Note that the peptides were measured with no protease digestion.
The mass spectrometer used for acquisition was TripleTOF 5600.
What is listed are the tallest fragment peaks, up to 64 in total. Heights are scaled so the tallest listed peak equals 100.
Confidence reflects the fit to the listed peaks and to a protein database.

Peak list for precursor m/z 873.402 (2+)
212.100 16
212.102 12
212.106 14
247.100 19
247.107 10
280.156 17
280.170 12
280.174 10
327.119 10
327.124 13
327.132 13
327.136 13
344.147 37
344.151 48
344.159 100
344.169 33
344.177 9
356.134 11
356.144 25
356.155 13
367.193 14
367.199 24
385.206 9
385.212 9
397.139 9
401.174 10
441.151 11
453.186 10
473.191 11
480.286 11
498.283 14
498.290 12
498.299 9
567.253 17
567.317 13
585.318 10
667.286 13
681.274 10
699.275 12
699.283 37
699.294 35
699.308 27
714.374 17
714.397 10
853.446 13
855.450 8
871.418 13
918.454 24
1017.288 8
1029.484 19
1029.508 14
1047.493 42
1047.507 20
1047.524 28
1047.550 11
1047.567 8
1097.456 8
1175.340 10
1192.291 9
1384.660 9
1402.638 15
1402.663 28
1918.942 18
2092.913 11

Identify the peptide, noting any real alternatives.
SPVTLSFWEPEEPNN, 0.99

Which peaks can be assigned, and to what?
y2 247.107
y3-NH3 327.132
y3 344.159
int. EPE 356.144
b4-H2O 367.199
b4 385.206
y4 473.191
b5-H2O 480.286
b5 498.290
b6-H2O 567.317
b6 585.318
y6-H2O 681.274
y6 699.294
b7-H2O 714.374
b8 918.454
b9-H2O 1029.508
b9 1047.507
b12-H2O 1384.660
b12 1402.663

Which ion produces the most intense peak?
The peak at m/z 344.159 is the ion y3, which here means the last 3 residues (PNN), charge 1+.

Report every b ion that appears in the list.
b4, b5, b6, b8, b9 and b12.